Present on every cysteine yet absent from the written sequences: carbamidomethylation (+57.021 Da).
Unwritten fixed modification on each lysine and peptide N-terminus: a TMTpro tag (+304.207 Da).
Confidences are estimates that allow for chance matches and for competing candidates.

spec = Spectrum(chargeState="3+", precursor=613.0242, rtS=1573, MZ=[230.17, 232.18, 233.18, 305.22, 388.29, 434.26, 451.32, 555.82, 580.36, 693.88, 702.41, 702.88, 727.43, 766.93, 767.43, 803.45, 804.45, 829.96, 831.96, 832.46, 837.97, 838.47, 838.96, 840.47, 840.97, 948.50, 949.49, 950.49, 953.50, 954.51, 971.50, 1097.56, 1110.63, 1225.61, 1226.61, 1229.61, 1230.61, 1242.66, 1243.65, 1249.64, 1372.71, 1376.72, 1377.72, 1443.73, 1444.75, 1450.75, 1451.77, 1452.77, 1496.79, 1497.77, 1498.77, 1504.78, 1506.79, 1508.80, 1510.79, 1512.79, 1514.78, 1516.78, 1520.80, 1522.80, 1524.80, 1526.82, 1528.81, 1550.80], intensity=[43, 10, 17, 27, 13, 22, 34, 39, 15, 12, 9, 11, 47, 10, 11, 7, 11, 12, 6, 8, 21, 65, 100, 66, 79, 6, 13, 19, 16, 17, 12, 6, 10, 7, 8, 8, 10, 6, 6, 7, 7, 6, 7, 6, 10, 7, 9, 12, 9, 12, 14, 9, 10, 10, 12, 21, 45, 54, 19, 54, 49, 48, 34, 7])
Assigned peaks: 451.32 [y1 +K], 580.36 [y2 +E], 727.43 [y3 +F], 971.50 [y5 +ED], 702.41 [y6++ +K], 434.26 [b1 +E], 1110.63 [b4 +KED], 555.82 [b4++], 693.88 [b6++ +FE], 953.50 [y5-H2O], 305.22 [tag ion], 954.51 [y5-H2O isotope]
Call: EKEDFEK (confidence 99%)
Modified residues: only the fixed ones
Formula: C64[13C]21H136N12[15N]6O25
Calculated mass: 1836.0451 Da
Intensity explained: 20%
Backbone bonds with an ion: 5 of 6
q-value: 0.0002
Order not fixed by the main ion series: E3-D4

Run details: The sample analysed here came from Homo sapiens. The enzyme used for digestion was trypsin. Fragmentation mode: HCD.